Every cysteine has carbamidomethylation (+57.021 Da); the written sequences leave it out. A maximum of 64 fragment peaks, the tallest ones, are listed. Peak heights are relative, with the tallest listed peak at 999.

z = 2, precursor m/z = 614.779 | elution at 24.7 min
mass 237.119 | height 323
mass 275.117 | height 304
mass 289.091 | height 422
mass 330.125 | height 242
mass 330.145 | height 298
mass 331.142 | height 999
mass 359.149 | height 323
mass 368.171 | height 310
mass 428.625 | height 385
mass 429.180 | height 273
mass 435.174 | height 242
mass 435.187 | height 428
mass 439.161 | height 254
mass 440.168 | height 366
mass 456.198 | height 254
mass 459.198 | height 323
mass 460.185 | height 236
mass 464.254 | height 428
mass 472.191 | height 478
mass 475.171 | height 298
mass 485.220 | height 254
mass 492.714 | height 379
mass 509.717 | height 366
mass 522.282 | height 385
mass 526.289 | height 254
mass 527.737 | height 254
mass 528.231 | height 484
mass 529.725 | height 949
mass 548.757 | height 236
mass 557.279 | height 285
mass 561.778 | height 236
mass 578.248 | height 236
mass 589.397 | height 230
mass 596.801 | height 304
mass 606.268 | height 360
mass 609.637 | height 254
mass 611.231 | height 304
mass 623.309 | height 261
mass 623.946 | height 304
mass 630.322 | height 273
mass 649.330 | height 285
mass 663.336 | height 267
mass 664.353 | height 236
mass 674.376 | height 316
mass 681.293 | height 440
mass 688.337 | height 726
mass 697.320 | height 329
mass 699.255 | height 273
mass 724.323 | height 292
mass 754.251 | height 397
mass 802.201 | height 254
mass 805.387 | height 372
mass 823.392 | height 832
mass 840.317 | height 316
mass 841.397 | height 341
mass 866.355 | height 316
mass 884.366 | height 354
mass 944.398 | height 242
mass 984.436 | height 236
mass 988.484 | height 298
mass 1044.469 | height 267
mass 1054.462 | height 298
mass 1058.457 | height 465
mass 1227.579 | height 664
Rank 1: GLCGADEHTIVG
Posterior probability: 99%
Other candidates: none in contention
Modifications: only the fixed ones
Chemical formula: C50H81N15O19S
Calculated monoisotopic mass: 1227.5554 Da
Intensity explained: 26%
Backbone bonds with an ion: 7 of 11
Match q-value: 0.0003
Precursor neutral mass: 1227.543 Da
Termini: one end was not made by the enzyme
Order not shown by the fragments: G1-L2, D6-E7, T9-I10, V11-G12
Explained peaks:
mass 237.119 | height 323 | annotation unknown
mass 275.117 | height 304 | annotation unknown
mass 289.091 | height 422 | annotation int. CGA
mass 330.125 | height 242 | annotation unknown
mass 330.145 | height 298 | annotation unknown
mass 331.142 | height 999 | annotation b3+
mass 359.149 | height 323 | annotation unknown
mass 368.171 | height 310 | annotation unknown
mass 428.625 | height 385 | annotation unknown
mass 429.180 | height 273 | annotation unknown
mass 435.174 | height 242 | annotation unknown
mass 435.187 | height 428 | annotation unknown
mass 439.161 | height 254 | annotation unknown
mass 440.168 | height 366 | annotation unknown
mass 456.198 | height 254 | annotation unknown
mass 459.198 | height 323 | annotation b5+
mass 460.185 | height 236 | annotation unknown
mass 464.254 | height 428 | annotation unknown
mass 472.191 | height 478 | annotation unknown
mass 475.171 | height 298 | annotation unknown
mass 485.220 | height 254 | annotation unknown
mass 492.714 | height 379 | annotation unknown
mass 509.717 | height 366 | annotation unknown
mass 522.282 | height 385 | annotation unknown
mass 526.289 | height 254 | annotation y5+
mass 527.737 | height 254 | annotation b10++
mass 528.231 | height 484 | annotation unknown
mass 529.725 | height 949 | annotation y10++
mass 548.757 | height 236 | annotation unknown
mass 557.279 | height 285 | annotation unknown
mass 561.778 | height 236 | annotation unknown
mass 578.248 | height 236 | annotation unknown
mass 589.397 | height 230 | annotation unknown
mass 596.801 | height 304 | annotation unknown
mass 606.268 | height 360 | annotation prec-NH3++
mass 609.637 | height 254 | annotation unknown
mass 611.231 | height 304 | annotation unknown
mass 623.309 | height 261 | annotation unknown
mass 623.946 | height 304 | annotation unknown
mass 630.322 | height 273 | annotation unknown
mass 649.330 | height 285 | annotation unknown
mass 663.336 | height 267 | annotation unknown
mass 664.353 | height 236 | annotation unknown
mass 674.376 | height 316 | annotation unknown
mass 681.293 | height 440 | annotation unknown
mass 688.337 | height 726 | annotation unknown
mass 697.320 | height 329 | annotation unknown
mass 699.255 | height 273 | annotation unknown
mass 724.323 | height 292 | annotation unknown
mass 754.251 | height 397 | annotation unknown
mass 802.201 | height 254 | annotation unknown
mass 805.387 | height 372 | annotation unknown
mass 823.392 | height 832 | annotation y8-H2O+
mass 840.317 | height 316 | annotation b8+
mass 841.397 | height 341 | annotation y8+
mass 866.355 | height 316 | annotation unknown
mass 884.366 | height 354 | annotation unknown
mass 944.398 | height 242 | annotation unknown
mass 984.436 | height 236 | annotation unknown
mass 988.484 | height 298 | annotation unknown
mass 1044.469 | height 267 | annotation unknown
mass 1054.462 | height 298 | annotation b10+
mass 1058.457 | height 465 | annotation y10+
mass 1227.579 | height 664 | annotation unknown

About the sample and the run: The protease used was trypsin.